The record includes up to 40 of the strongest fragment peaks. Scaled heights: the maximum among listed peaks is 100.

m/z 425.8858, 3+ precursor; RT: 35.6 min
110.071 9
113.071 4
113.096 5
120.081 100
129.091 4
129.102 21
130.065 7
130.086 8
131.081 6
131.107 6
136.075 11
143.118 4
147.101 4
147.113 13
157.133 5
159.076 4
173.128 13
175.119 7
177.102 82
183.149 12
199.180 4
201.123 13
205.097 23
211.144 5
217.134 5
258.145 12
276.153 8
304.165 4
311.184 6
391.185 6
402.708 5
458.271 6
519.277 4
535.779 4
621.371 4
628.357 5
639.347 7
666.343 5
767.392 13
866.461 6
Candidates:
#1 GTVDVHEMLFK, 0.75
Measured neutral mass: 1274.636 Da
Ions assigned: 110.071 imm. H, 120.081 imm. F, 129.102 y1-H2O, 130.086 y1-NH3, 131.081 a2, 147.113 y1, 159.076 b2, 258.145 b3, 402.708 y6 2+

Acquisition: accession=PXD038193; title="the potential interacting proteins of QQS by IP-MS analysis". The sample was prepared from Arabidopsis thaliana. Recorded for this sample: material: anthers; time: flower stage 12-15; genotype: QQS overexpression (35S:QQS-GFP); extract: anti-GFP immunoprecipitation. Protease: trypsin. Instrument = LTQ; fragmentation = HCD.